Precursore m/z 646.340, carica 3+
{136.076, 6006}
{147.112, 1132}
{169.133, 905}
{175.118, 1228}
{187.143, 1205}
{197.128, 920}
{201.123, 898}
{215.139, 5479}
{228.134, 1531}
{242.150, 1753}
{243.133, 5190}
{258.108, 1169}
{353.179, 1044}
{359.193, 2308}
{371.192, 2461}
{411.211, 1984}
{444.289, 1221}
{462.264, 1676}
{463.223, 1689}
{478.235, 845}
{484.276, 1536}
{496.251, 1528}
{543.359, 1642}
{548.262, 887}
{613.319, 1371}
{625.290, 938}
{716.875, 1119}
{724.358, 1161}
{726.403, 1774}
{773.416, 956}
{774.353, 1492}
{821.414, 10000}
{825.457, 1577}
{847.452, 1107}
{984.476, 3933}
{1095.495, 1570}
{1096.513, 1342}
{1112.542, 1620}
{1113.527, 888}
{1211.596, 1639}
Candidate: LELQELVQYPVEHPDK
P(correct): 0.98
Molecular formula: C88H137N21O28
Calculated mass: 1935.9942 Da
Matched intensity: 77%
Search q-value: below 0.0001
Protein match: vesicle-fusing ATPase (A0A7M7G6V3)
Location: 485-500
Taxon: Nasonia vitripennis
Measured neutral mass: 1935.998 Da
Stretches of unproven order: L1-E2, L3-Q4, P14-D15
Assigned peaks:
{136.076, 6006} immonium Y
{147.112, 1132} y1
{169.133, 905} int(PV-CO)
{175.118, 1228} none
{187.143, 1205} none
{197.128, 920} int(PV)
{201.123, 898} none
{215.139, 5479} a2
{228.134, 1531} int(VQ)
{242.150, 1753} int(LQ)
{243.133, 5190} b2
{258.108, 1169} int(QE)
{353.179, 1044} int(ELQ-H2O)
{359.193, 2308} y3
{371.192, 2461} int(ELQ)
{411.211, 1984} y7^2+
{444.289, 1221} none
{462.264, 1676} none
{463.223, 1689} none
{478.235, 845} y4-H2O
{484.276, 1536} b4
{496.251, 1528} y4
{543.359, 1642} none
{548.262, 887} y9-NH3^2+
{613.319, 1371} b5
{625.290, 938} y5
{716.875, 1119} none
{724.358, 1161} y6
{726.403, 1774} b6
{773.416, 956} none
{774.353, 1492} none
{821.414, 10000} y7
{825.457, 1577} none
{847.452, 1107} none
{984.476, 3933} y8
{1095.495, 1570} y9-NH3
{1096.513, 1342} none
{1112.542, 1620} y9
{1113.527, 888} none
{1211.596, 1639} y10

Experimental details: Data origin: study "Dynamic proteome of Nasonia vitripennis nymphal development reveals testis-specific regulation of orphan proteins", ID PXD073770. The biological material was derived from Nasonia vitripennis. Proteolytic enzyme: trypsin. Run on Q Exactive HF.